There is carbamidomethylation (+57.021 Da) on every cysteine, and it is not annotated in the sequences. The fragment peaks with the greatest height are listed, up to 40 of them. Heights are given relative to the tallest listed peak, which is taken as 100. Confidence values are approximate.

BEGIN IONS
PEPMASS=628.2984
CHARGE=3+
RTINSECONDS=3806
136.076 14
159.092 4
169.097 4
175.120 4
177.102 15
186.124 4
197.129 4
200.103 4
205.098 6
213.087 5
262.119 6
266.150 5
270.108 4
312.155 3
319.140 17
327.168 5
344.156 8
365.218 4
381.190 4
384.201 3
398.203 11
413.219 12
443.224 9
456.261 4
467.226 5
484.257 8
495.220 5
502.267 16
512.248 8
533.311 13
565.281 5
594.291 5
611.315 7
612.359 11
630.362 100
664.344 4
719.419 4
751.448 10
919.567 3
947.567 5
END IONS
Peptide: GFGFIAQDGGGPDVFVHY
Assignment confidence: good
Modified residues: none
Chemical formula: C89H119N21O25
Theoretical neutral mass: 1881.8686 Da
Precursor error: +2.5 ppm
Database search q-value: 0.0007
Order not fixed by the main ion series: G1-F2, F4-G10, G11-D13, F15-V16, H17-Y18
Peak identities: y2+ at 319.14, y4+ at 565.28, y5+ at 664.34, y8++ at 467.23, b2+ at 205.10, b3+ at 262.12, y6-H2O++ at 381.19, a2+ at 177.10, GPD internal at 270.11, PDV internal at 312.16, FVH internal at 384.20, immonium Y at 136.08

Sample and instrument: The sample comes from Streptomyces peucetius subsp. caesius. Peptides were produced with trypsin as the protease. How were the spectra acquired? On Q Exactive HF, using HCD.